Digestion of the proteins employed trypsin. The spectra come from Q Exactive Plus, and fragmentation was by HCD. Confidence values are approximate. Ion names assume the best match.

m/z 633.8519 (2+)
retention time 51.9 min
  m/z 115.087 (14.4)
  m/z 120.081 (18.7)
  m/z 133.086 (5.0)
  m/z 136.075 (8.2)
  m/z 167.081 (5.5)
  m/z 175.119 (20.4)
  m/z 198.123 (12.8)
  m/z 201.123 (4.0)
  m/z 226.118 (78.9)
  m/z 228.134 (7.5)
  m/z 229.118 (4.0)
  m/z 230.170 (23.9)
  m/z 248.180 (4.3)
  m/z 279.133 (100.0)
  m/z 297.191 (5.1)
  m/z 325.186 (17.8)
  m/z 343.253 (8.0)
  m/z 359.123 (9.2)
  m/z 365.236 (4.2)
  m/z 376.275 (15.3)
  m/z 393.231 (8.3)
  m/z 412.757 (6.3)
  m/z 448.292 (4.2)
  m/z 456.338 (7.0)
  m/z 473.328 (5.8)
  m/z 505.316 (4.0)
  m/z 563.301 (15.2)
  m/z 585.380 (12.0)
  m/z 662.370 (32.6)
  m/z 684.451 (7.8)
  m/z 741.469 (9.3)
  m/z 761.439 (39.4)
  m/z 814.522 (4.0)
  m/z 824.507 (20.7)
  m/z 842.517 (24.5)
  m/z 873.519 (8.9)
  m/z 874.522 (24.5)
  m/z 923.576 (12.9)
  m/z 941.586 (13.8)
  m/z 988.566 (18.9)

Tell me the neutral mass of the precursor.
1265.689 Da. Working: subtract the proton mass 1.00728 from the m/z, then multiply by 2.

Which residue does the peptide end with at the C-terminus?
Residue: tyrosine (Y).

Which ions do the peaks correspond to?
279.133 -> y2 +PY, 563.301 -> b3 +(tmt)-GFE, 662.370 -> b4 +V, 761.439 -> b5 +V, 874.522 -> b6 +L, 988.566 -> b7 +N, 325.186 -> LNP internal, 120.081 -> imm(F), 136.075 -> imm(Y), 230.170 -> intact tag

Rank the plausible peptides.
(tmt)-GFEVVLNPY
Certainty: very strong, 98%

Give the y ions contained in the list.
y2.

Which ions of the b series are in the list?
b3, b4, b5, b6 and b7.

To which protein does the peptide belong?
Hydroxyacid dehydrogenase (E8L03_08985, A0ABX6NFQ8), residues 25 to 33; it is shared, with other genes numbering 1.